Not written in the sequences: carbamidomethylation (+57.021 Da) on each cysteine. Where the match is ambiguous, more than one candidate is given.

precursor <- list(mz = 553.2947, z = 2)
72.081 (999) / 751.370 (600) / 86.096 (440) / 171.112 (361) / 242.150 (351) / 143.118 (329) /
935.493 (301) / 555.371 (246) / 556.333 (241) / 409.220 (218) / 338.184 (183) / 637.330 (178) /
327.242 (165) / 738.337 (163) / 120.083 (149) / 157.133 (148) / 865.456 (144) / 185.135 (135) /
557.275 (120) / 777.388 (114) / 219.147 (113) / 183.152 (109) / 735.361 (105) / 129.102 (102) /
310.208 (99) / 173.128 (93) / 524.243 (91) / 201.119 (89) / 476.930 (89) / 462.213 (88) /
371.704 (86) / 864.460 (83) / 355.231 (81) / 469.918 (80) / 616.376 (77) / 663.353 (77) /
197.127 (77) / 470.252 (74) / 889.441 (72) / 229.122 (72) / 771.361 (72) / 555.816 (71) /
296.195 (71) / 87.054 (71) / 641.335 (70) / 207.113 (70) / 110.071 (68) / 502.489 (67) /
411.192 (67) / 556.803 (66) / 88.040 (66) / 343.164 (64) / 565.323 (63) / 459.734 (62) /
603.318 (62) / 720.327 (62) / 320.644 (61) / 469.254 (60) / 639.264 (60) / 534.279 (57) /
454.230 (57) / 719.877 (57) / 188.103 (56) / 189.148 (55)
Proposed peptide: VAALNIDAYR (0.45); alternatively VAALNLDAYR (0.45)
Marked peaks (first sequence): 72.081 [Imm-V], 86.096 [Imm-L/I], 87.054 [Imm-N], 88.040 [Imm-D], 143.118 [a2+], 171.112 [b2+], 242.150 [b3+], 327.242 [a4+], 338.184 [y2+], 343.164 [internal NID], 355.231 [b4+], 409.220 [y3+], 459.734 [y8-NH3++], 524.243 [y4+], 637.330 [y5+], 751.370 [y6+], 864.460 [y7+], 935.493 [y8+]

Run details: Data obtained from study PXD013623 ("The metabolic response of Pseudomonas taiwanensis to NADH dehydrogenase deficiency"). The origin of the sample is Pseudomonas taiwanensis. Conditions of this sample: strain: VLB120; material: cells. The proteins were cleaved with trypsin. Note that the instrument was 6550 iFunnel Q-TOF LC/MS.